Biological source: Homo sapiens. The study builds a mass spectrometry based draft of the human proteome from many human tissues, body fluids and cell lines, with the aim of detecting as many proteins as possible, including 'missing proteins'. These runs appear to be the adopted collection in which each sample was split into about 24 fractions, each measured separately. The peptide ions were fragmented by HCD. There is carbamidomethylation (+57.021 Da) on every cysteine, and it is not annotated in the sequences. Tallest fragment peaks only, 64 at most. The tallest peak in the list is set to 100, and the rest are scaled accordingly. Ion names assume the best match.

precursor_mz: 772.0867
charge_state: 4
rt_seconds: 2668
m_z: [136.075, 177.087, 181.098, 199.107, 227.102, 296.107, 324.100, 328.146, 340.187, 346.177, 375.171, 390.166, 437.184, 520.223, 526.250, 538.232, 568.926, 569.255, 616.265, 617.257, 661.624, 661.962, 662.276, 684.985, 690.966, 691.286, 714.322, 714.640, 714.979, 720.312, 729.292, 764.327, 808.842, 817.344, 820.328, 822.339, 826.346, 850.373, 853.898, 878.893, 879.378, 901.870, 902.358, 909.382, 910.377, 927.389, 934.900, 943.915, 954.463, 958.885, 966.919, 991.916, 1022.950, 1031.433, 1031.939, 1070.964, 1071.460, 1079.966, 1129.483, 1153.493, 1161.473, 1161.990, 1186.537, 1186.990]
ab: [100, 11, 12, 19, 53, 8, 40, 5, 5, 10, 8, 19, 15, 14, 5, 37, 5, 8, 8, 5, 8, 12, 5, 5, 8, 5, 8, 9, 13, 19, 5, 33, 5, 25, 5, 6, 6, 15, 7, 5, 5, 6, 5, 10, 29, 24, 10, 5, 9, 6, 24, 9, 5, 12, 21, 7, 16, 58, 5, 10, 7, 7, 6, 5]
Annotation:
y2 +SA	177.087
y5 +YYN	617.257
y14++	817.344
y16++ +GE	910.377
y17++ +L	966.919
y18++ +E	1031.433
y19++ +P	1079.966
y19+++	720.312
b2 +YC	324.100
b3 +L	437.184
b4 +T	538.232
b6 +PE	764.327
b7 +Y	927.389
b9 +PE	1153.493
y16-NH3++	901.870
y19-H2O++	1070.964
y19-NH3++	1071.460
b4-H2O	520.223
b7-H2O	909.382
a2	296.107
internal-TP-H2O	181.098
internal-TP	199.107
internal-PE	227.102
internal-PEL	340.187
internal-CLT	375.171
internal-PEY	390.166
internal-PELGE	526.250
immonium Y	136.075
y18++ iso1	1031.939
Top candidate: YCLTPEYPELGEPAHNHHAHN[Deamidated]YYNSA
Chance of being right: 0.40
Alternative assignments: YCLTPEYPELGEPAHN[Deamidated]HHAHNYYNSA (confidence 0.35); YCLTPEYPELGEPAHNHHAHNYYN[Deamidated]SA (confidence 0.15)
Precursor neutral mass: 3084.318 Da